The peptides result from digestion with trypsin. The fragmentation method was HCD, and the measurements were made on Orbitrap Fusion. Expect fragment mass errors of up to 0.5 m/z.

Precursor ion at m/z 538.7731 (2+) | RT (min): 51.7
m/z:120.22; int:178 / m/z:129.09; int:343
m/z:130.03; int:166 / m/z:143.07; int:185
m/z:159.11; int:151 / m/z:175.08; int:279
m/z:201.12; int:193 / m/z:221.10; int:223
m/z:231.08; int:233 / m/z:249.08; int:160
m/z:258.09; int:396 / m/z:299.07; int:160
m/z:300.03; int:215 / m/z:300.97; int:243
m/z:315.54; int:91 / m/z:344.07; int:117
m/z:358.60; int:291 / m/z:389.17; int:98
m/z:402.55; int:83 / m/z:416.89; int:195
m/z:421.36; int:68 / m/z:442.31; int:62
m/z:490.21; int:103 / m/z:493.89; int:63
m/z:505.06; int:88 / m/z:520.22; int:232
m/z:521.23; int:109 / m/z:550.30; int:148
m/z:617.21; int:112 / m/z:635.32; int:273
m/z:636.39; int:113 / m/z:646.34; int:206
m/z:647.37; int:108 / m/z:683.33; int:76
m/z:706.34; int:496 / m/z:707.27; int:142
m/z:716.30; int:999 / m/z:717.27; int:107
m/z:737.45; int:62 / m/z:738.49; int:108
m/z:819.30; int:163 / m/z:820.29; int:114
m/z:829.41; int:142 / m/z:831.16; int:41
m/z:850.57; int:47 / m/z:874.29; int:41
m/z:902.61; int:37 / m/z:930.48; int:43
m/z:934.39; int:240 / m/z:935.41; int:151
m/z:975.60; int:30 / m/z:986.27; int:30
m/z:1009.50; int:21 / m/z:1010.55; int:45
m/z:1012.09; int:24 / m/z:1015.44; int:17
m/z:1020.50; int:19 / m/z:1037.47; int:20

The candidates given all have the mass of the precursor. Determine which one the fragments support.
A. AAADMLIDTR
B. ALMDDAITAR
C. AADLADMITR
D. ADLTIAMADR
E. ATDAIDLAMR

C, peptide AADLADMITR. b and y ions matched: 5 for A, 5 for B, 11 for C, 5 for D and 3 for E.

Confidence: 0.99
Labelled peaks: y1 (175.08), y3 (389.17), y4 (520.22), y5 (635.32), y6 (706.34), y7 (819.30), y8 (934.39), b2 (143.07), b3 (258.09), b5 (442.31), y4 13C (521.23), y5 13C (636.39), y6 13C (707.27), y8 13C (935.41)